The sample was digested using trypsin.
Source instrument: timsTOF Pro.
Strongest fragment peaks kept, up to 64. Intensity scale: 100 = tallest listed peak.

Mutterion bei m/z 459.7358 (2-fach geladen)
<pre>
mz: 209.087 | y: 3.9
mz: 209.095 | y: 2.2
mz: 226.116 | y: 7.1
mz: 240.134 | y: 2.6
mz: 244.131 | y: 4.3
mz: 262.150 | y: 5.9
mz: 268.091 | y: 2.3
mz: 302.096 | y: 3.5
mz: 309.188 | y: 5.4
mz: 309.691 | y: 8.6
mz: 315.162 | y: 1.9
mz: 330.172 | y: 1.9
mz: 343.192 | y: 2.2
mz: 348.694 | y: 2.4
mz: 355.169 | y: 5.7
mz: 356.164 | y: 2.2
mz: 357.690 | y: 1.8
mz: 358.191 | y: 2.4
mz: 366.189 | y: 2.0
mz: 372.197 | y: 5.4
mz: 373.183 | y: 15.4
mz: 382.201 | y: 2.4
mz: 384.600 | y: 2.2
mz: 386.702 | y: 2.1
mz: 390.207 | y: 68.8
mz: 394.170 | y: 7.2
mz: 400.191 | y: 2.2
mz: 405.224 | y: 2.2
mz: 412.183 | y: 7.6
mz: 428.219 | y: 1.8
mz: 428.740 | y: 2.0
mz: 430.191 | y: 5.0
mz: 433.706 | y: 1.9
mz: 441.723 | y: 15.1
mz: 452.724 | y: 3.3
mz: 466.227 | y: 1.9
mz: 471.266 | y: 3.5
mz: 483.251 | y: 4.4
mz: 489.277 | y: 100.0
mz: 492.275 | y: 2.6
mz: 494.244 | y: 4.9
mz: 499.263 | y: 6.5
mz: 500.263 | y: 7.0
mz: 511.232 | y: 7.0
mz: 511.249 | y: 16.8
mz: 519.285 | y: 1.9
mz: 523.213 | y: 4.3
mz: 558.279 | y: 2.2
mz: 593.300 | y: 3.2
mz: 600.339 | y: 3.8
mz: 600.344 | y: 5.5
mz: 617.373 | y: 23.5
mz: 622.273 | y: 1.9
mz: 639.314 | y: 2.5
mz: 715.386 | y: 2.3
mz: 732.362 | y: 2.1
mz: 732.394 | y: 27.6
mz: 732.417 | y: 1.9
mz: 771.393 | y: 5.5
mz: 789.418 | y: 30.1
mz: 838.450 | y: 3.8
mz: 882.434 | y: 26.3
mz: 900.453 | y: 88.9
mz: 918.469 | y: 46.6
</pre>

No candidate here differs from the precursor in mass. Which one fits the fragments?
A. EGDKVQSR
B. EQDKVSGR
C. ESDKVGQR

A - EGDKVQSR. Per candidate, the matched b and y ions number 9 for A, 1 for B and 1 for C.

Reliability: 99%
Assignments: y4 at 489.277 | y3 at 390.207 | y7 at 789.418 | y6 at 732.394 | y5 at 617.373 | b5-18 at 511.249 | y3-17 at 373.183 | b4-18 at 412.183 | y2 at 262.150 | y5-17 at 600.344 | y5(2+) at 309.188 | y3-18 at 372.197 | b4 at 430.191 | b3 at 302.096 | y4-18 at 471.266 | b6-18 at 639.314 | y6-17(2+) at 358.191 | y7-17(2+) at 386.702 | int. VQS at 315.162